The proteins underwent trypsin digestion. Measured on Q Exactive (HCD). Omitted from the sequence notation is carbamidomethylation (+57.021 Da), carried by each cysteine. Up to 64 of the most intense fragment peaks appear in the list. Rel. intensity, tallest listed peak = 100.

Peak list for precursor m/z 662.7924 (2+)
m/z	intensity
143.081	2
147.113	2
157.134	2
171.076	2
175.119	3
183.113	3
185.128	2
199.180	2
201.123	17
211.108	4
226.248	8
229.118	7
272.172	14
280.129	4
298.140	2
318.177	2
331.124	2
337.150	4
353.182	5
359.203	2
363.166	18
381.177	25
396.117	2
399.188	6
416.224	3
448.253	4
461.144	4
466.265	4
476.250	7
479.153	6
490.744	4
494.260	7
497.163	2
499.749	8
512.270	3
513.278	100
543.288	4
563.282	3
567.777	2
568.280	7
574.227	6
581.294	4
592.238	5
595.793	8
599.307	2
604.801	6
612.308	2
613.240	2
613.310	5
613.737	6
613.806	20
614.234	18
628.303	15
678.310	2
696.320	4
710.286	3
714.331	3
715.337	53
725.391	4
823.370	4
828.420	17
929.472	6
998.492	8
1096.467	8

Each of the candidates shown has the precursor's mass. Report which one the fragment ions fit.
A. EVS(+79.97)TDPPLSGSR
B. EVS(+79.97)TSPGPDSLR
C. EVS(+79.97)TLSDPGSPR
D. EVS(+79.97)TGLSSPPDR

C - EVS(+79.97)TLSDPGSPR. Ion types: b and y; matched: 7 for A, 7 for B, 13 for C and 7 for D.

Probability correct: 0.99
Identified fragments: 513.278 [y5] | 715.337 [y7] | 613.806 [prec-H3PO4^2] | 201.123 [a2] | 828.420 [y8] | 628.303 [y6] | 272.172 [y2] | 998.492 [y10-H3PO4] | 1096.467 [y10] | 499.749 [y10-H3PO4^2] | 229.118 [b2] | 479.153 [b4-H2O] | 399.188 [b4-H3PO4] | 929.472 [y9] | 592.238 [b5-H2O] | 211.108 [b2-H2O] | 512.270 [b5-H3PO4] | 175.119 [y1] | 416.224 [y4] | 714.331 [b7-H3PO4] | 396.117 [b3] | 359.203 [y3] | 298.140 [b3-H3PO4] | 497.163 [b4] | 599.307 [b6-H3PO4]